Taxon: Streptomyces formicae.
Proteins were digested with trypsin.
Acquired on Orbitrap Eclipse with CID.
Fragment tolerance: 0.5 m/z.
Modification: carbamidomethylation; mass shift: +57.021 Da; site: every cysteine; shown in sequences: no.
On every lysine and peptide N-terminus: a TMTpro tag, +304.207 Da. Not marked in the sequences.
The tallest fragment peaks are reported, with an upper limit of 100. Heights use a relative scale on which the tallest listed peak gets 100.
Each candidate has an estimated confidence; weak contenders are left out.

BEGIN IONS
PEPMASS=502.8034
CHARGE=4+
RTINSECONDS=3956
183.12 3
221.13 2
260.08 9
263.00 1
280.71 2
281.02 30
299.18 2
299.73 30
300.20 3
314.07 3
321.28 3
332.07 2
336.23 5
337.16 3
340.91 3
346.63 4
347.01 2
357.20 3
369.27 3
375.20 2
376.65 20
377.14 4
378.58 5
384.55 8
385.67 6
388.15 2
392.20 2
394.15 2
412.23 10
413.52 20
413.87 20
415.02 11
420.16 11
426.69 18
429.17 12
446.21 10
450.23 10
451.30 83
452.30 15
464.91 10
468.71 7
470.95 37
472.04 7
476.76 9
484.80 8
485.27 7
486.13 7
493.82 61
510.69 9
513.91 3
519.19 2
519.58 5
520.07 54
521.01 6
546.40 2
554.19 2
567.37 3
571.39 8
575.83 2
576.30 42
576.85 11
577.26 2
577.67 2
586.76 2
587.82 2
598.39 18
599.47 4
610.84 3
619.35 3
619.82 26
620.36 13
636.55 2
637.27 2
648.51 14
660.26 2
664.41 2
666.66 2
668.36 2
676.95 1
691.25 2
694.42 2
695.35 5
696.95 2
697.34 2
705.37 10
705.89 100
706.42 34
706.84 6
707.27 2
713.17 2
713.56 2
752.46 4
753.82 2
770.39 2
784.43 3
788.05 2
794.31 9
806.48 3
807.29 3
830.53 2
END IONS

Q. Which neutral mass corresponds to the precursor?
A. 2007.184 Da, found by subtracting 1.00728 from the m/z and multiplying the difference by 4.

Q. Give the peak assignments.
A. 451.30 y1 +K, 598.39 y2 +F, 299.73 y2++, 713.56 y3 +D, 429.17 y5++ +SG, 520.07 b4++, 576.30 b5++ +L, 619.82 b6++ +S, 648.51 b7++ +G, 705.89 b8++ +D, 752.46 y4-H2O, 476.76 y6-H2O++ or b3++, 452.30 y1 13C, 599.47 y2 13C

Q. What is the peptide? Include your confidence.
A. KVDSLSGDFK 0.99